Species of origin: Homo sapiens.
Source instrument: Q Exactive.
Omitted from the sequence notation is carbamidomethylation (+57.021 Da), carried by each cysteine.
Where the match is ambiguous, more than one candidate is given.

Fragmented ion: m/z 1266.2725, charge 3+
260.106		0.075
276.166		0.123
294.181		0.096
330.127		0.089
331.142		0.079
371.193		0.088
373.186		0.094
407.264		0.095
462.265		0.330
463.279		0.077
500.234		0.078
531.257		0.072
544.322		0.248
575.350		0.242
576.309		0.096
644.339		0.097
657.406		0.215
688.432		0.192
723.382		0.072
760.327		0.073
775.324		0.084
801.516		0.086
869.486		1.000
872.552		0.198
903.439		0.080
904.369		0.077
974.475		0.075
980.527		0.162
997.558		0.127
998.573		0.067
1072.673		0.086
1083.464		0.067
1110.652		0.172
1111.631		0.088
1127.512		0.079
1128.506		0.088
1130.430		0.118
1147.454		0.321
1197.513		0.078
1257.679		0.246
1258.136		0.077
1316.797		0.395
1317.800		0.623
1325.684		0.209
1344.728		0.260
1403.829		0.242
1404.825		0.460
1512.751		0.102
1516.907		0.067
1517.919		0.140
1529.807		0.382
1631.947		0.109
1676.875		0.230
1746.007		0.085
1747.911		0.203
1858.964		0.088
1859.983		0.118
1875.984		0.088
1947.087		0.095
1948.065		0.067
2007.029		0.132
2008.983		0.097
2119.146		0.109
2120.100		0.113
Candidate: GIAEEQM[Oxidation]ENEPQFSAIMQAFGQSFLQPDIHLFK 99%
Precursor error: +1.2 ppm
Matched intensity: 48%
Measured neutral mass: 3795.796 Da
Order not shown by the fragments: G1-E4, Q6-M7, N9-E10, P11-A15, I16-M17, G21-Q22, S23-Q26, P27-D28, F32-K33
Labelled peaks:
260.106 int. MQ
276.166 y(2)-18
294.181 y(2)
330.127 int. AEE
331.142 int. MQA
371.193 b(4)
373.186 int. PQF
407.264 y(3)
500.234 b(5)
531.257 int. PQFSA
544.322 y(4)
576.309 int. PDIHL
644.339 int. PQFSAI
657.406 y(5)
723.382 int. PDIHLF
775.324 b(7)
869.486 y(7)
904.369 b(8)
980.527 y(8)-17
1083.464 b(10)-64
1130.430 b(10)-17
1147.454 b(10)
1325.684 y(23)^2+
1344.728 y(11)
1529.807 y(13)
1676.875 y(14)
1747.911 y(15)
1875.984 y(16)
2120.100 y(18)